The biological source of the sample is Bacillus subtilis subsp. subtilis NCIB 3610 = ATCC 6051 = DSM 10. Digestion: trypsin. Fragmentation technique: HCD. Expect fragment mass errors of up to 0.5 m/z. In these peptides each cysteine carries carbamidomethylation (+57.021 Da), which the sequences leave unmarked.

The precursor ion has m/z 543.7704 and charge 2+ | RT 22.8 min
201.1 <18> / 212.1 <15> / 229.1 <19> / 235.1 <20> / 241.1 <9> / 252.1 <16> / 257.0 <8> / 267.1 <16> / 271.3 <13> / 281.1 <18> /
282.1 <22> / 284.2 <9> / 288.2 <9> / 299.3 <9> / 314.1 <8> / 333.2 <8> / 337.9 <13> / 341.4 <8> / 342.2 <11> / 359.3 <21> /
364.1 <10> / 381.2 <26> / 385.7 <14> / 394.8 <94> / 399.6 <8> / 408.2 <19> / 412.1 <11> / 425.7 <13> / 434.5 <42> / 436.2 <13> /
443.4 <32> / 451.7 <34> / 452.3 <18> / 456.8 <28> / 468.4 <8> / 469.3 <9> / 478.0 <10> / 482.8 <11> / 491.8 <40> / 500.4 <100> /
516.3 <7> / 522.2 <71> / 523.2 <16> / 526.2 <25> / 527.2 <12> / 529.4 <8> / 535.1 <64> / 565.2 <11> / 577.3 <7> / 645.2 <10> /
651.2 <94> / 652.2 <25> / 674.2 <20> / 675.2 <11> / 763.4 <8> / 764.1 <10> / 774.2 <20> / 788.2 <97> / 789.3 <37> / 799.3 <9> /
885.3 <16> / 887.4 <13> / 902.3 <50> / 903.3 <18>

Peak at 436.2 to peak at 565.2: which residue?
The residue matching the gap of 129.0 is glutamate (E), residue mass 129.0.

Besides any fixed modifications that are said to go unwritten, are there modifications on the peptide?
Negative.

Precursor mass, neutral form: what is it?
By the relation M = (m/z − 1.00728) × 2, M is 1085.526 Da.

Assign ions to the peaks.
y2 +LR at 288.2; y3 +A at 359.3; y4 +Y at 522.2; y5 +E at 651.2; y6 +H at 788.2; y6^2+ at 394.8; y7 +N at 902.3; y7^2+ at 451.7; y8^2+ +P at 500.4; b4 at 436.2; b5 +E at 565.2; b7 +YA at 799.3; b3-H2O at 281.1; b3-NH3 at 282.1; a4 at 408.2; p-H2O^2+ at 535.1; y4 M+1 at 523.2; y5 M+1 at 652.2; y6 M+1 at 789.3; y7 M+1 at 903.3

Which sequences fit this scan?
SPNHEYALR [0.99]

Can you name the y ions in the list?
y2, y3, y4, y5, y6, y7 and y8.

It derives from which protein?
Stage VI sporulation protein D (spoVID, P37963), residues 328 to 336.

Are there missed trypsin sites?
Count: 0.